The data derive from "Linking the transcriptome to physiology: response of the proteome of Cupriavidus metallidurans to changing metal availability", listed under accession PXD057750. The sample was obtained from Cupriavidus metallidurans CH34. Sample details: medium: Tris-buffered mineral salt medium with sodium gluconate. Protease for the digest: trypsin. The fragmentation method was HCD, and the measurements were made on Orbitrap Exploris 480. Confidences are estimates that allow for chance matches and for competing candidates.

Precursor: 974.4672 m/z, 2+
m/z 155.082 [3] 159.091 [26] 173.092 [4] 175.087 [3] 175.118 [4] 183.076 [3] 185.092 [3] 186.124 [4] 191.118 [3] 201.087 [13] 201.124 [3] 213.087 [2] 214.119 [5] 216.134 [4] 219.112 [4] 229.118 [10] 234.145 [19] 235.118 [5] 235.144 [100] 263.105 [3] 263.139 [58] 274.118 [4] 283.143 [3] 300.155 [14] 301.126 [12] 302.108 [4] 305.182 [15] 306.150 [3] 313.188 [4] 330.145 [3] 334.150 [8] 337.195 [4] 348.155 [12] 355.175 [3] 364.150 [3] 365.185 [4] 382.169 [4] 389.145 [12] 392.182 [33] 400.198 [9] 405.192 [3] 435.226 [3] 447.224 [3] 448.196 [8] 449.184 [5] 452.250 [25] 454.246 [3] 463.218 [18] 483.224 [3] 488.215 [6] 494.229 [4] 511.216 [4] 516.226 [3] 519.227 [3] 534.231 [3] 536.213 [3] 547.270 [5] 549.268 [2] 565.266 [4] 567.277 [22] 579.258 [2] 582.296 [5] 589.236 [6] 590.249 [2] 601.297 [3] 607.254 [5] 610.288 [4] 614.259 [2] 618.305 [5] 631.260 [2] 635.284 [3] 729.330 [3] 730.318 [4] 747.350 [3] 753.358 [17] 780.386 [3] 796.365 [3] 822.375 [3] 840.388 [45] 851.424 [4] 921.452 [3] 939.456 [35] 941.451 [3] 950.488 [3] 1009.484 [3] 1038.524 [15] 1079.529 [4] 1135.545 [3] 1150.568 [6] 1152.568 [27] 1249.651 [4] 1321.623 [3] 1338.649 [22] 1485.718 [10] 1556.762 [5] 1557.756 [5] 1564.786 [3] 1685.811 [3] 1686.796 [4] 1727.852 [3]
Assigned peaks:
- y2, 234.145
- y3, 305.182
- y4, 452.250
- y5, 567.277
- y6, 753.358
- y7, 840.388
- y8, 939.456
- y9, 1038.524
- y10, 1152.568
- y11, 1338.649
- y12, 1485.718
- y13, 1556.762
- b2, 263.139
- b3, 392.182
- b4, 463.218
- b5, 610.288
- b6, 796.365
- b8, 1009.484
- y2-18, 216.134
- y4-17, 435.226
- y5-18, 549.268
- y7-18, 822.375
- y8-18, 921.452
- y10-17, 1135.545
- y11-17, 1321.623
- a2, 235.144
- a5, 582.296
- internal EA-28, 173.092
- internal EA-18, 183.076
- internal NV-28, 186.124
- internal AF-28, 191.118
- internal EA, 201.087
- internal VE-28, 201.124
- internal NV, 214.119
- internal AF, 219.112
- internal VE, 229.118
- internal DF, 263.105
- internal SW, 274.118
- internal VEA, 300.155
- internal NVV, 313.188
- internal EAF-18, 330.145
- internal EAF, 348.155
- internal SWD, 389.145
- internal WNV, 400.198
- internal AFW, 405.192
- internal VEAF, 447.224
- internal FWN, 448.196
- internal WDF, 449.184
- internal VSWD, 488.215
- internal EAFW, 534.231
- internal SWDF, 536.213
- internal FWNV, 547.270
- imm(W), 159.091
- y13 M+1, 1557.756
Possible identities: {"YVEAFWNVVSWDFASK": "99%"}
Calculated mass: 1946.9203 Da; Error: -0.2 ppm; Bonds covered: 13 of 15; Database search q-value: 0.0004; Protein match: Superoxide dismutase (sodB, Q1LR01); Protein positions: 174-189; Species: Cupriavidus metallidurans
Probable co-eluting peptide: DPQTM(ox)QEDPHYTDVVAEVASFLEER/3 at m/z 974.77, with y1 175.118, b2 213.087, y6 780.386, y7 851.424, y8 950.488, y10 1150.568, y14 1564.786, y15 1727.852